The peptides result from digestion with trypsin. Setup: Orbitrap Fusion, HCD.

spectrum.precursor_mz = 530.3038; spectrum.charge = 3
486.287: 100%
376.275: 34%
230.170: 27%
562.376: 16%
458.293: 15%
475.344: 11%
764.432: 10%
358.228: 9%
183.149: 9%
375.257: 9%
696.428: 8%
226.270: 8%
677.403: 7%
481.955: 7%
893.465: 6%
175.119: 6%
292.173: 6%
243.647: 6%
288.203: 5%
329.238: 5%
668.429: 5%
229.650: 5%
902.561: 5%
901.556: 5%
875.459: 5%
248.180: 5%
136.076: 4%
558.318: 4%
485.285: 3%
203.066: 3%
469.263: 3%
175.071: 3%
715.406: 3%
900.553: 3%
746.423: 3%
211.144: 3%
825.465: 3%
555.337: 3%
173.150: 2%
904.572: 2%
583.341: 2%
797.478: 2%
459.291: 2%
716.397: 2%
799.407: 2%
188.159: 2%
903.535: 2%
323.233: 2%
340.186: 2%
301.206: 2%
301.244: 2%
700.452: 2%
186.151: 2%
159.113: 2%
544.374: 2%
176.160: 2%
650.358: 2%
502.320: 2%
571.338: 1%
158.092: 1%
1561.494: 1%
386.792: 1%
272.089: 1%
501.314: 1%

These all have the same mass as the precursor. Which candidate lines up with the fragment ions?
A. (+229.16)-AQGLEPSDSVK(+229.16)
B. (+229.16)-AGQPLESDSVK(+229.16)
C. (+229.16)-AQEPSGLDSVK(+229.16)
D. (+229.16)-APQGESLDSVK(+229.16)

Answer: B
Match counts for b and y ions: 8 for A, 12 for B, 7 for C and 7 for D.

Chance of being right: 99%
Annotation: int SD-CO at 175.071 | int PL-CO at 183.149 | int SD at 203.066 | int PL at 211.144 | tag ion at 230.170 | b1 at 301.206 | int PLE at 340.186 | b2 at 358.228 | y1 at 376.275 | a3 at 458.293 | b3-NH3 at 469.263 | y2 at 475.344 | b3 at 486.287 | y3 at 562.376 | b4 at 583.341 | a5 at 668.429 | y4 at 677.403 | b5 at 696.428 | y5-H2O at 746.423 | y5 at 764.432 | b6 at 825.465 | y6-H2O at 875.459 | y6 at 893.465